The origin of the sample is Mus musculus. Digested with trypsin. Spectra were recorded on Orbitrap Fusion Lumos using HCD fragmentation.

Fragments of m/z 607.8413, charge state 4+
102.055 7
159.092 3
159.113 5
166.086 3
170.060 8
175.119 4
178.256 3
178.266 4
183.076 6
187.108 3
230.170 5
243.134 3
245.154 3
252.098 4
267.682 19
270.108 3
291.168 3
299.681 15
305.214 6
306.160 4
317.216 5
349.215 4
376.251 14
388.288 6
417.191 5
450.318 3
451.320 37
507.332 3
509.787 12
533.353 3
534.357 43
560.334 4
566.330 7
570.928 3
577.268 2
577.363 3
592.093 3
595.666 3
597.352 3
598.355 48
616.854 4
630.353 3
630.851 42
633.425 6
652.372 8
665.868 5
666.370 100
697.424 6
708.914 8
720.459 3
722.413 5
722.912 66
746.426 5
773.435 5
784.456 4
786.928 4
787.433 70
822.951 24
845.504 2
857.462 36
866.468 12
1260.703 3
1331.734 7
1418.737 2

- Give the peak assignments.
  102.06 -> immonium E, 159.11 -> internal SV-CO, 187.11 -> internal SV, 243.13 -> internal IE, 267.68 -> y2-CH4SO++, 291.17 -> y2-NH3++, 299.68 -> y2++, 305.21 -> cleaved tag, 317.22 -> y3-CH4SO++, 349.22 -> y3++, 451.32 -> y1, 509.79 -> b6++, 534.36 -> y2-CH4SO, 566.33 -> b7++, 598.36 -> y2, 630.85 -> b8++, 633.43 -> y3-CH4SO, 666.37 -> b9++, 697.42 -> y3, 720.46 -> y4-CH4SO, 722.91 -> b10++, 784.46 -> y4, 787.43 -> b11++, 822.95 -> b12++, 857.46 -> b13-H2O++, 866.47 -> b13++, 1260.70 -> b8, 1331.73 -> b9

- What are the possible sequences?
  [+304.2071]-TIRPMDIEAIEASVM[+15.9949]K[+304.2071] (very strong, 99%)